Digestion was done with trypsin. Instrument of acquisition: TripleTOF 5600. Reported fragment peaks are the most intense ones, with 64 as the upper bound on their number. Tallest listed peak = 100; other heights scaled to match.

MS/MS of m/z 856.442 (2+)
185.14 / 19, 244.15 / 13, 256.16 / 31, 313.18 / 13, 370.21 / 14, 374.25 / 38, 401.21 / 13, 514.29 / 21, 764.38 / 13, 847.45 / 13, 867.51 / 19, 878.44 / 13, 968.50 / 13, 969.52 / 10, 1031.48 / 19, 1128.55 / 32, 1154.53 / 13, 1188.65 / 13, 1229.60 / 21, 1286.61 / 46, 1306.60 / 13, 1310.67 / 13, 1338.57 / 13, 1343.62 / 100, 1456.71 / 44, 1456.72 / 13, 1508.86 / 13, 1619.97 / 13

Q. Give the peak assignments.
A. y4+ at 374.25, y16++ at 764.38, prec-H2O++ at 847.45, y10+ at 968.50, b11+ at 1031.48, y11+ at 1128.55, y12+ at 1229.60, y13+ at 1286.61, y14+ at 1343.62, y15+ at 1456.72

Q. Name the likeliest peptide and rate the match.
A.
* ALALGGTC[+57.0215]TGEHGIGLGK (prob. 99%)

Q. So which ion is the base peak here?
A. The signal at m/z 1343.62 corresponds to y14+, namely the last 14 residues (GGTCTGEHGIGLGK), charge 1+.